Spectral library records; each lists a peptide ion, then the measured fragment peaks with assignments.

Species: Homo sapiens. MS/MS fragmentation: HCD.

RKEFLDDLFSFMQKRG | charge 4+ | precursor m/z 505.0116
112.087 3 immonium R-NH3
120.081 100 immonium F
129.102 10
149.045 5
157.108 4
162.091 4
175.119 14
185.055 2
201.123 18 internal-LD-CO
203.066 3 internal-DD-CO
203.118 4
207.113 19 internal-FS-CO
227.659 5
229.117 9 internal-LD
231.061 7 internal-DD
232.140 23 y2
233.164 15 internal-FL-CO
235.107 12 internal-FS
239.149 6
240.134 5
241.657 6
251.121 3
260.106 4 internal-MQ
261.160 5 internal-FL
267.163 21
268.175 2 b2-NH3
281.050 5
281.160 2 b4 2+
283.049 2
285.202 9 b2
292.651 3
299.061 14
301.059 9
301.195 6
310.169 10 y5 2+
314.700 2
315.191 11
316.149 2
323.705 89
324.676 3
337.701 4 b5 2+
343.209 3 y3-NH3
344.143 15 internal-LDD
360.234 27 y3
364.163 6 internal-FSF-H2O
372.214 4
376.185 4 internal-FLD
381.216 4
382.177 3 internal-FSF
383.703 16 y6 2+
386.251 4 a3
395.215 10 b6 2+
396.232 6 b3-H2O
414.245 14 b3
416.037 3
416.260 2
417.033 4
427.220 24 y7 2+
431.270 7
443.724 4 b7-H2O 2+
445.209 2
452.729 11 b7 2+
453.237 2
454.239 4
470.284 12 y4-H2O
471.267 16 y4-NH3
486.764 2
487.259 4
488.294 42 y4
491.211 4 internal-FLDD
491.749 3 y8-H2O 2+
495.272 6
500.755 33 y8 2+
509.270 6 b8 2+
526.263 2
527.328 4
533.318 16 a4
557.296 7 y9 2+
561.312 15 b4
584.295 4
602.312 2 y5-NH3
614.810 6 y10 2+
619.333 49 y5
646.400 8 a5
672.323 13 y11 2+
674.400 6 b5
676.335 7
677.347 4
749.376 4 y6-NH3
766.401 25 y6
773.369 4
789.422 11 b6
836.405 5 y7-NH3
853.434 48 y7
876.454 2 a7
886.447 5 b7-H2O
904.453 15 b7
983.483 2 y8-NH3
1000.499 20 y8
1017.538 5 b8
Assignment confidence: 99%

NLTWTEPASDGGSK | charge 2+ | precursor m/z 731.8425
120.081 4
129.103 27 y1-H2O
130.065 9
130.086 9 y1-NH3
136.076 17
143.118 11
147.113 22 y1
155.118 8
157.097 5
158.093 6
159.092 15 immonium W
171.113 9
175.120 48
185.165 6
191.066 9
200.140 57 a2
209.140 7
211.109 8 b2-NH3
213.160 6
215.139 12 internal-LT
225.123 5
228.135 35 b2
229.119 11
230.115 6
234.145 10 y2
242.151 28
244.167 21
246.181 7
254.150 7
258.145 7
258.157 12
260.140 16 internal-TW-CO
260.197 11
267.146 4
270.124 7 internal-TW-H2O
270.146 7
271.177 7
276.157 6
278.153 8
284.197 8
286.152 7
288.135 7 internal-TW
288.203 8
299.140 10
311.173 27 b3-H2O
312.156 9 b3-NH3
321.176 6
325.189 5
327.134 9
329.182 11 b3
342.203 10
347.231 7
348.189 25 y4
353.182 8
355.235 32
358.162 6
364.742 6
371.156 6 internal-PASD
373.151 8
376.151 10
377.223 6
378.199 8
387.188 11
444.187 9
444.562 5
445.738 9
449.237 16
454.303 8
463.216 13 y5
473.792 5
490.306 8
497.253 6 b4-H2O
525.302 5
541.272 6
547.064 5
550.248 18 y6
559.285 18
562.321 11
616.361 8
619.332 9
621.285 11 y7
653.342 6
686.334 8
687.296 8
687.378 6
696.407 10
700.329 11 y8-H2O
713.315 7
714.403 10
718.339 100 y8
829.370 12 y9-H2O
847.382 16 y9
930.416 6 y10-H2O
945.565 11
948.431 41 y10
979.492 4
1058.132 5
1134.508 23 y11
1174.636 8
1235.556 19 y12
Assignment confidence: 99%

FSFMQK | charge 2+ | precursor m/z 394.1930
120.081 100 immonium F
129.066 2
129.102 9 y1-H2O
130.086 4 y1-NH3
143.118 4
147.113 5 y1
149.074 3
158.093 1
159.091 4
162.091 17
172.075 1
175.119 4
185.164 15
189.102 1
203.117 4
207.112 25 a2
213.159 7
217.097 2 b2-H2O
222.123 1
235.107 11 b2
239.150 5
240.133 6
243.079 2
251.121 4 internal-FM-CO
257.160 10 y2-H2O
258.144 18 y2-NH3
260.106 10 internal-MQ
275.171 9 y2
276.170 2
279.116 3 internal-FM
321.127 2
322.187 2
333.189 1
348.137 1 internal-SFM-H2O
364.164 2 b3-H2O
366.147 2 internal-SFM
371.175 4
382.174 1 b3
383.175 2
406.211 10 y3
407.167 2
407.223 1
420.217 2
477.241 17
503.292 1
553.279 15 y4
576.309 22
622.295 1 y5-H2O
623.286 2 y5-NH3
640.311 19 y5
673.395 1
689.390 1
Assignment confidence: 99%

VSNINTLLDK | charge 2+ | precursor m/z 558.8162
84.045 26
84.081 13 immonium K-NH3
86.061 5
86.097 100 immonium L/I
87.056 50 immonium N
88.040 18 immonium D
101.071 16
102.055 11
105.066 8
110.072 23
113.071 17
120.081 29
127.087 4
129.103 27 y1-H2O
130.066 5
130.087 5 y1-NH3
131.082 26
133.043 10
136.076 19
141.066 17
141.102 4
143.118 8
147.113 24 y1
159.077 15
159.092 23
159.113 54 a2
169.098 10 b2-H2O
171.113 4
173.129 39
175.119 24
181.061 3
183.113 4
184.108 3
187.089 3
187.107 43 b2
199.071 4
200.140 24 internal-NI-CO
201.123 18
202.083 19 internal-SN
216.097 8 internal-NT
217.082 13
226.119 3
227.175 4 internal-LL
228.135 10 internal-NI
245.077 15
248.070 4
251.103 3
256.093 12
262.140 25 y2
270.145 3
271.174 3
283.140 13 b3-H2O
290.146 3
301.152 27 b3
301.184 5
329.181 10 internal-INT
347.204 20
375.223 24 y3
386.241 7
407.214 3
427.181 3
442.271 4
460.288 5
468.249 4
487.238 3
488.309 12 y4
506.268 14
538.302 4
539.287 12
539.778 9
573.363 3
574.284 8
580.292 3
582.797 9
583.291 4
589.358 20 y5
591.268 3
599.778 4
600.276 5
625.341 4
632.299 3
639.386 5
643.333 3
643.821 4
647.326 3
686.378 5 y6-NH3
703.399 74 y6
762.378 11
770.447 9
816.484 28 y7
826.456 4
827.461 5
913.493 10 y8-NH3
917.515 9
930.526 49 y8
999.543 9 y9-H2O
1000.534 16 y9-NH3
1017.558 66 y9
1019.536 8
1028.525 8
Assignment confidence: 99%

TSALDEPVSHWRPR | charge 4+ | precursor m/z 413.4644
116.071 8
120.081 14
129.102 25
130.050 2
130.065 2
130.086 5
131.082 4 internal-SA-CO
136.076 10
140.070 2
143.082 4
143.118 9
147.113 19
157.110 2 y1-H2O
157.134 17 internal-AL-CO
159.076 4 internal-SA
161.092 20 a2
169.097 3
169.133 5 internal-PV-CO
171.076 16 b2-H2O
173.128 14
175.119 10 y1
183.113 4
185.128 4 internal-AL
186.124 5
187.144 10
189.087 11 b2
195.088 2
197.129 3 internal-PV
201.124 12 internal-LD-CO
211.107 3
213.085 3
214.118 2
215.140 3
217.081 3 internal-DE-CO
219.148 3
228.134 5
229.119 4 internal-LD
235.144 9
242.113 15 b3-H2O
244.165 2
245.076 2 internal-DE
246.181 10
247.278 2
255.145 4 y2-NH3
260.124 12 b3
263.137 3
272.172 5 y2
300.155 4 internal-ALD
311.879 3
345.524 27 y8 3+
357.177 3
359.267 2
367.694 3 y5-NH3 2+
373.209 3 b4
376.208 4 y5 2+
382.535 4
405.724 2
411.213 4 y6-NH3 2+
419.724 47 y6 2+
425.237 4
427.824 2
439.224 3
442.279 4
448.741 2
453.231 8
456.734 5
460.737 2
466.248 4
469.259 44 y7 2+
472.345 3
488.232 4 b5
509.272 9 y8-NH3 2+
513.272 3
517.785 100 y8 2+
537.291 5
573.304 16 y9-H2O 2+
582.311 21 y9 2+
597.321 5 y4-NH3
601.389 20
614.350 4 y4
630.806 3 y10-H2O 2+
639.820 45 y10 2+
652.315 4
687.335 5
696.365 13 y11 2+
698.406 16
715.433 45
718.389 4
765.409 4
997.722 3
Assignment confidence: 99%

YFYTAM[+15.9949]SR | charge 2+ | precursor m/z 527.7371
187.107 1
197.129 1
215.139 2
221.128 18
237.123 4 internal-YT-CO
238.121 1
244.094 7
245.125 1 y2-NH3
249.124 2
262.151 2 y2
265.118 2 internal-YT
283.144 100 a2
311.139 28 b2
357.177 2
364.154 1 y6-NH3 2+
409.188 2 y3
416.226 8 y4-CH4SO
437.714 5
461.203 1
480.223 18 y4
488.243 4
488.319 2
517.271 28 y5-CH4SO
519.288 2
581.270 45 y5
637.799 2
648.335 2
653.315 2
662.323 4
663.311 4
666.333 1
680.335 98 y6-CH4SO
726.325 6 y6-H2O
727.315 1
742.346 4
744.333 99 y6
753.435 4
764.358 1
777.379 2
827.399 18 y7-CH4SO
874.427 19
891.404 17 y7
975.480 4
1010.541 2
1033.511 1
1088.538 1
Assignment confidence: 99%